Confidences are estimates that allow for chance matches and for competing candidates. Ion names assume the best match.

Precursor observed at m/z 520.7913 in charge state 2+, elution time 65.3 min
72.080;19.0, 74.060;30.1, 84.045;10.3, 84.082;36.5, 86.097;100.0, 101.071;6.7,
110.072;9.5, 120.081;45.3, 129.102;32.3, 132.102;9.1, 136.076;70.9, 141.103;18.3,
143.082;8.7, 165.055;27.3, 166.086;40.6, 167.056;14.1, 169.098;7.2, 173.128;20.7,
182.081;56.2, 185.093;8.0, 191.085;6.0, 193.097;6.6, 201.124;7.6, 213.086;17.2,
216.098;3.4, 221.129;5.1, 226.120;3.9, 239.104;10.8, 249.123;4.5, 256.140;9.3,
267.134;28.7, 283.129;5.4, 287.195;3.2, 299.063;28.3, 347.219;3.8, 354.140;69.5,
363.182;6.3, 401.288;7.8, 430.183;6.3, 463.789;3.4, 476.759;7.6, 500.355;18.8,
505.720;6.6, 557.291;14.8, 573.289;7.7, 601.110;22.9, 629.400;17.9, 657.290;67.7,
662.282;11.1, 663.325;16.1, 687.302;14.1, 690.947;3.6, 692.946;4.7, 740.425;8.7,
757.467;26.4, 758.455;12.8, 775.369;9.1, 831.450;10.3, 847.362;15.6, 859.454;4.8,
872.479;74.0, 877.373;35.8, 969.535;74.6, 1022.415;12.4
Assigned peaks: 132.102 -> y1, 401.288 -> y3, 500.355 -> y4, 629.400 -> y5, 757.467 -> y6, 872.479 -> y7, 969.535 -> y8, 169.098 -> b2, 740.425 -> y6-NH3, 476.759 -> y8-NH3^2, 141.103 -> a2, 72.080 -> immonium V, 84.045 -> immonium E-H2O, 86.097 -> immonium L/I, 101.071 -> immonium Q
Likeliest peptide: APDQEVRIL (prob. 99%)
PTMs: none
Calculated monoisotopic mass: 1039.5662 Da
Share of listed intensity explained: 31%
Backbone bonds with an ion: 7 of 8
Protein match: ADP-ribosylation factor-like protein 3 (ARL3, P36405)
Taxon: Homo sapiens
Observed mass: 1039.568 Da
Order taken from the database: R7-I8

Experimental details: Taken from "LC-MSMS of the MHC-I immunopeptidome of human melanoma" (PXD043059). The sample derives from Homo sapiens. Experimental condition: extract: MHC class I immunoprecipitated peptides. The analysis was done without digesting the sample with a protease. Acquisition was done on orbitrap.